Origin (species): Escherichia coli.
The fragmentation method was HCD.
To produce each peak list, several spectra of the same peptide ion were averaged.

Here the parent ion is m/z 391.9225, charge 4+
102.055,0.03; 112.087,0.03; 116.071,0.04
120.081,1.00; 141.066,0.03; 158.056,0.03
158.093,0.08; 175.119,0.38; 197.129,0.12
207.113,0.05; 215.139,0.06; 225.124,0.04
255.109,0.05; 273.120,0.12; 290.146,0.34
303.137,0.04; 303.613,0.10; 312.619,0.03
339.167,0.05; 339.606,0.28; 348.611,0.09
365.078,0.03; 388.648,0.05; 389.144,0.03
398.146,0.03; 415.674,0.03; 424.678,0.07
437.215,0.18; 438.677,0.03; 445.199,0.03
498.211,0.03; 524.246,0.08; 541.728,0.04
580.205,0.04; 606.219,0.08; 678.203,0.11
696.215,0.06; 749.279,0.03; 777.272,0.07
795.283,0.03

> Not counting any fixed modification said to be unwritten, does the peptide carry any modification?
Yes, it carries a potassium ion in place of a proton on D5.

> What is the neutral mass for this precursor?
(m/z − 1.00728) × 4 = 1563.661 Da.

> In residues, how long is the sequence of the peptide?
It contains 13 residues.

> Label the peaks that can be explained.
  175.119 y1 +R
  290.146 y2 +D
  437.215 y3 +F
  524.246 y4 +S
  158.093 y1-NH3
  273.120 y2-NH3
  225.124 b2-H2O
  339.167 b3-H2O
  102.055 a1
  215.139 a2
  112.087 imm. R-NH3
  120.081 imm. F

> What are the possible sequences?
ELNADDVVFSFDR + a potassium ion in place of a proton (+37.956 Da) (site open)
Probability: 0.99

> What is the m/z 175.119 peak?
m/z 175.119 is assigned as y1, that is, the last residue (R), charge 1+.